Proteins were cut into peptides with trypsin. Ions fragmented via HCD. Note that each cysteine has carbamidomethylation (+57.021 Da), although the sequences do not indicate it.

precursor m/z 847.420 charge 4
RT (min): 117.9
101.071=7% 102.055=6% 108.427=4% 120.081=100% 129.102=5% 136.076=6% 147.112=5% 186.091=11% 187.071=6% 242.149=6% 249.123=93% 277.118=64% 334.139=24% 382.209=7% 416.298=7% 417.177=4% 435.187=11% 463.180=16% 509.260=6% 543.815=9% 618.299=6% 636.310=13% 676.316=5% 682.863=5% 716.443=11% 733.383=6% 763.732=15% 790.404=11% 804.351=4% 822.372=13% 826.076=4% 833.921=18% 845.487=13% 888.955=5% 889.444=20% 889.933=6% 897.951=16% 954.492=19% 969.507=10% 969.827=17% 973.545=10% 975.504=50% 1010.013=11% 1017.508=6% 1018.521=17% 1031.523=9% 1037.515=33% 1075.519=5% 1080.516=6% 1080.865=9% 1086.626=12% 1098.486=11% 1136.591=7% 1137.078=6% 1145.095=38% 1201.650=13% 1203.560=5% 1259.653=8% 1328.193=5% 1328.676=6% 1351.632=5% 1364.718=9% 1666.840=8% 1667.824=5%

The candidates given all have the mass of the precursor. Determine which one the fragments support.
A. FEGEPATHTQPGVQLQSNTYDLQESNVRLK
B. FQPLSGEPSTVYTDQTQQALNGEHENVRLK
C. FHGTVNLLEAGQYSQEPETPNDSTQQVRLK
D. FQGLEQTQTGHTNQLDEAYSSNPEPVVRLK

Answer: A

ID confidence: 0.99
Marked peaks: immonium F (120.081), a2+ (249.123), b2+ (277.118), y26+++ (975.504), y20++ (1145.095), y28+++ (1037.515), b3+ (334.139), y15-NH3++ (889.444), y16++ (954.492), y14++ (833.921), y17++ (1018.521), b4+ (463.180), y15++ (897.951), y20+++ (763.732), PATHTQ internal (636.310), y10+ (1201.650), y7+ (845.487), y9+ (1086.626), y17-NH3++ (1010.013), b10+ (1098.486), b8++ (435.187), y6+ (716.443), y13++ (790.404), y8+ (973.545), b29+++ (1080.865), y9++ (543.815), y11+ (1364.718), y22++ (1259.653), y14+ (1666.840), QPGV internal (382.209), y20-NH3++ (1136.591), y3+ (416.298), immonium Q (101.071), immonium E (102.055), y12++ (733.383), immonium Y (136.076), EG internal (187.071), QL internal (242.149), b13+ (1351.632), y1-H2O+ (129.102), y11++ (682.863), b13++ (676.316), y23++ (1328.193), y1+ (147.112), y15-H2O++ (888.955)